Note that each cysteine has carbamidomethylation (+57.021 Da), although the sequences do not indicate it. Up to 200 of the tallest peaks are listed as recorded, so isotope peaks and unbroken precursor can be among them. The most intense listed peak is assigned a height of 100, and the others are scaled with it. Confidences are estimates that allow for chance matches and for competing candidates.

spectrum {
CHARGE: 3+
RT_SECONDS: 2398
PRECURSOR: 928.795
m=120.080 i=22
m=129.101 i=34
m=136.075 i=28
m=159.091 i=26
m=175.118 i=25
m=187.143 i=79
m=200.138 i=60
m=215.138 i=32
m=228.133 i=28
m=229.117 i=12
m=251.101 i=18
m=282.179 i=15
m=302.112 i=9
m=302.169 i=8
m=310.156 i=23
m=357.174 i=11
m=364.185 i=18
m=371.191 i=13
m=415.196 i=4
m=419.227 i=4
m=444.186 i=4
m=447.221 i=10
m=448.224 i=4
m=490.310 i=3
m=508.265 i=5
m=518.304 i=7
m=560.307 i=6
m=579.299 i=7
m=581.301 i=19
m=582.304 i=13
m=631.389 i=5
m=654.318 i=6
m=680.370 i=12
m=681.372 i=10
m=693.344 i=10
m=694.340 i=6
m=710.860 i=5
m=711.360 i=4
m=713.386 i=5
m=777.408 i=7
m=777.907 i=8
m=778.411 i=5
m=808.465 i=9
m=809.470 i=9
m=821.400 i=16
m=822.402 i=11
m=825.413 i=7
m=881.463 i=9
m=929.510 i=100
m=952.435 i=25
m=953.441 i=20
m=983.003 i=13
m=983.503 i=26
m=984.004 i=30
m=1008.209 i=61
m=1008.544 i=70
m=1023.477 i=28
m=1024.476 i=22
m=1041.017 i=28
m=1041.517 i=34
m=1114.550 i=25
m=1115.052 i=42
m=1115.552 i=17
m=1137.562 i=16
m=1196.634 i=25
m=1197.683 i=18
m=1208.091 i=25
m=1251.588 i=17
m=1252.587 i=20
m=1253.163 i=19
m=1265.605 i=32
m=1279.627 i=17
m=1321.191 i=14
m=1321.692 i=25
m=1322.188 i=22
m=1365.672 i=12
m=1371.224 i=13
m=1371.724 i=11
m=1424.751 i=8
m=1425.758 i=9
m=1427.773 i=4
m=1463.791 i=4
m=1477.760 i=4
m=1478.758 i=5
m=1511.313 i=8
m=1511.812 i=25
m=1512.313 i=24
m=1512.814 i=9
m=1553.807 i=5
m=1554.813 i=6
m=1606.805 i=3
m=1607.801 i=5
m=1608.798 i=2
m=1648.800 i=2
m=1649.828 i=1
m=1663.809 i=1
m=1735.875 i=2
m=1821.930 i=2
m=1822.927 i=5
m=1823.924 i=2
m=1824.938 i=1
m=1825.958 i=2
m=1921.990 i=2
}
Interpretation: NLEGANQHVSKELLDLAMQNAWFR
How sure: confident, 99%
Lower-ranked matches: none close
Modifications: none | Chemical formula: C122H190N36O37S | Calculated mass: 2783.3813 Da | Bonds covered: 14 of 23 | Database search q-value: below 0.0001 | From protein: ATP-dependent RNA helicase DDX42 (DDX42, Q86XP3) | Location: 616-639 | Neutral mass: 2783.363 Da | Order taken from the database: N1-L2, G4-V9, S10-K11, D15-L16, W22-F23
Peaks accounted for:
  175.118 y1
  508.265 y3
  579.299 y4
  693.344 y5
  821.400 y6
  952.435 y7
  1023.477 y8
  1251.588 y10
  1477.760 y12
  1606.805 y13
  1821.930 y15
  228.133 b2
  357.174 b3
  654.318 b12^2
  710.860 b13^2
  881.463 b16^2
  200.138 a2
  371.191 internal LEGA
  120.080 immonium F
  159.091 immonium W
  711.360 b13^2+i
  822.402 y6+i
  953.441 y7+i
  1024.476 y8+i
  1252.587 y10+i
  1478.758 y12+i
  1607.801 y13+i
  1608.798 y13+2i

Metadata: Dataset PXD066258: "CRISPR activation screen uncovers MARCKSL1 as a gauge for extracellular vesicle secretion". Sample origin: Homo sapiens. The digestion used trypsin. Spectra were acquired by HCD fragmentation.